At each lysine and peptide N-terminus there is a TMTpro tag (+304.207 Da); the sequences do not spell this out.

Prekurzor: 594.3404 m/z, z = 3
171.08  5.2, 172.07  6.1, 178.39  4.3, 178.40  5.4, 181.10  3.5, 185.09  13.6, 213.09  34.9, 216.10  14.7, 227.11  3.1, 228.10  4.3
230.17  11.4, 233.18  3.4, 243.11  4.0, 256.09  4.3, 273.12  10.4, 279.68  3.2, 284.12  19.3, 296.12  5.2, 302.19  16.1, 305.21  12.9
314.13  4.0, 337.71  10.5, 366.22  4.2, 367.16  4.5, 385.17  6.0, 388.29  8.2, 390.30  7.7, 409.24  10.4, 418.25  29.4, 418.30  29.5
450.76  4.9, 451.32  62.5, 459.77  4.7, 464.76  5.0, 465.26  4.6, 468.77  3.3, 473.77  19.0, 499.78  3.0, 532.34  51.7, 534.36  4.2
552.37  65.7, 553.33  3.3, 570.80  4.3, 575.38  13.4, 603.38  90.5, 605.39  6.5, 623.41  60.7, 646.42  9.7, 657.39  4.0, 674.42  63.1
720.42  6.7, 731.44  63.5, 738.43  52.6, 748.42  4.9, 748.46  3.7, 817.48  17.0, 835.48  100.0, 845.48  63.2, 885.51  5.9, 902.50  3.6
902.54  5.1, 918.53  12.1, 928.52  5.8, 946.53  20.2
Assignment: LNAAGNTPDATK
Match confidence: 0.99
Modified residues: only the fixed ones | Molecular formula: C64[13C]14H131N17[15N]4O25 | Calculated monoisotopic mass: 1779.9976 Da | Mass error: +1.0 ppm | Share of listed intensity explained: 86% | Backbone bonds with an ion: 11 of 11 | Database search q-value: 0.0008 | Protein match: Large ribosomal subunit protein P2A (RPP2A, P05319) | Location: 10-21 | Protein's organism: Saccharomyces cerevisiae | Precursor neutral mass: 1779.999 Da | Peptide ends: one end was not made by the enzyme | Residues the ladder does not order: none
Peak annotations: y_1 = 451.32, y_2 = 552.37, y_3 = 623.41, y_4 = 738.43, y_5 = 835.48, y_5++ = 418.25, y_6++ = 468.77, b_1 = 418.30, b_2 = 532.34, b_3 = 603.38, b_4 = 674.42, b_5 = 731.44, b_6 = 845.48, b_7 = 946.53, y_2-H2O = 534.36, y_3-H2O = 605.39, y_4-H2O = 720.42, y_5-H2O = 817.48, y_5-H2O++ = 409.24, y_6-H2O++ = 459.77, b_4-NH3 = 657.39, b_7-H2O = 928.52, a_1 = 390.30, a_3 = 575.38, a_4 = 646.42, a_7 = 918.53, internal GN = 172.07, internal PD-CO = 185.09, internal PD = 213.09, internal NT = 216.10, internal AGN = 243.11, internal GNT = 273.12, internal PDA = 284.12, internal TPD-H2O = 296.12, internal TPD = 314.13, internal TPDA = 385.17, intact tag = 305.21

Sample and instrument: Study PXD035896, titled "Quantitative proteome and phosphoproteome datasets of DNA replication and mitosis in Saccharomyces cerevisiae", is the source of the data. The sample was taken from Saccharomyces cerevisiae. Recorded for this sample: strain: W303; material: cells; genotype: wild type; medium: YEPD (yeast extract, peptone, glucose); method: TMT isobaric labelling. For digestion, trypsin was used. Method used for fragmentation: HCD.